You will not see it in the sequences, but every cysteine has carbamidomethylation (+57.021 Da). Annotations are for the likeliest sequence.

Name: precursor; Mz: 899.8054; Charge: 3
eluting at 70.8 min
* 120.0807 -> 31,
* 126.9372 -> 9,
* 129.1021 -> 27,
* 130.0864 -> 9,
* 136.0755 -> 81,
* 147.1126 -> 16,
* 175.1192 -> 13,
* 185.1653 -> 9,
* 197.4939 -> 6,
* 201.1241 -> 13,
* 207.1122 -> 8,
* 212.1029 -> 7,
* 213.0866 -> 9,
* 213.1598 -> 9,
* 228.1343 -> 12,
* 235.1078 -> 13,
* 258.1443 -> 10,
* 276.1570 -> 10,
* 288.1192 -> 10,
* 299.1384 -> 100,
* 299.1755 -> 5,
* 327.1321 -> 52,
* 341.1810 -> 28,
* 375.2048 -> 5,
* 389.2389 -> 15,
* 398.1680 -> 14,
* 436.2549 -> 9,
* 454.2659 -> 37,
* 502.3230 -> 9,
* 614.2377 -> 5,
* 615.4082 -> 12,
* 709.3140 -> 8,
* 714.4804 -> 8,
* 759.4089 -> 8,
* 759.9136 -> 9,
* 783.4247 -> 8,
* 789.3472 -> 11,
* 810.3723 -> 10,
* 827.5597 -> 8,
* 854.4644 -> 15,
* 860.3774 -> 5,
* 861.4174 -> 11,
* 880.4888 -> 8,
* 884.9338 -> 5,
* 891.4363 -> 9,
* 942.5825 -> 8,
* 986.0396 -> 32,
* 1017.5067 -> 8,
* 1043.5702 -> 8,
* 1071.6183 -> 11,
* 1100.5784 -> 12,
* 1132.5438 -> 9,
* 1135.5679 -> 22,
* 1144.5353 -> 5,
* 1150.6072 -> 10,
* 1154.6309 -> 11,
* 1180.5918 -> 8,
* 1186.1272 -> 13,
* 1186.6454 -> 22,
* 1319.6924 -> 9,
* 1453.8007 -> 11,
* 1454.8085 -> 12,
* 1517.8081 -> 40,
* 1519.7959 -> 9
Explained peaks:
129.1021 y_1-H2O
130.0864 y_1-NH3
136.0755 imm Y
147.1126 y_1
185.1653 int LV-CO
207.1122 int YA-CO
213.0866 int PD
213.1598 int LV
235.1078 int YA
258.1443 y_2-H2O
276.1570 y_2
288.1192 int ATD
299.1384 a_2
327.1321 b_2
341.1810 int PDK
389.2389 y_3
398.1680 b_3
454.2659 int LPDK
502.3230 y_4
614.2377 b_5
615.4082 y_5
709.3140 b_6-H2O
714.4804 y_6
759.4089 y_13^2
759.9136 y_13^2 M+1
827.5597 y_7
942.5825 y_8
986.0396 y_17^2
1071.6183 y_9
1150.6072 y_20^2
1180.5918 b_10
1186.1272 y_21^2
1319.6924 y_11
1517.8081 y_13
Possible identities:
  YYATDLPDKLPTTM(+15.99)EDLVLLIEK, 99%
Modified residues: oxidation on M14 | Chemical formula: C123H197N25O40S | Precursor error: +2.7 ppm | Intensity explained: 67% | Residues whose order the peaks leave open: T4-D5, P7-L10, P11-T12, T13-M14

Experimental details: Proteins were subjected to digestion with trypsin. Fragmented using HCD.